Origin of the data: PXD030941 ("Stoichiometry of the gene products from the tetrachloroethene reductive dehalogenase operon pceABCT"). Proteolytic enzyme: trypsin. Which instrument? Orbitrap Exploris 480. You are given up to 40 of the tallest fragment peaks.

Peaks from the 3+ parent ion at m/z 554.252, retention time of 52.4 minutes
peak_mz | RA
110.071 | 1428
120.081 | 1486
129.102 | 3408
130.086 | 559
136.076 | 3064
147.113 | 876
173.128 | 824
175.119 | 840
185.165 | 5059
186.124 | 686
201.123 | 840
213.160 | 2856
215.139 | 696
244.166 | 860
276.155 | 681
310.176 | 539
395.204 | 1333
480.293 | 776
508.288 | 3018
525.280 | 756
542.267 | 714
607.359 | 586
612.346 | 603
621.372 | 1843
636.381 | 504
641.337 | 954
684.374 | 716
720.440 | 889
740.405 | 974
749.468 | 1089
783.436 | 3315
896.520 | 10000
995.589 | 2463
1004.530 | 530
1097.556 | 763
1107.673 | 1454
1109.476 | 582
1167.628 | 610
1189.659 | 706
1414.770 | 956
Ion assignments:
ion	m/z
y1	175.119
y4	542.267
y5	641.337
y6	740.405
y9	1097.556
Imm-H	110.071
Top candidate: GC[+57.0215]NTMEDIVVHTER
Confidence: fairly high
Close rivals: none
PTMs: carbamidomethylation on C2; Elemental formula: C66H109N21O25S2; Monoisotopic mass: 1659.7345 Da; Share of listed intensity explained: 9%; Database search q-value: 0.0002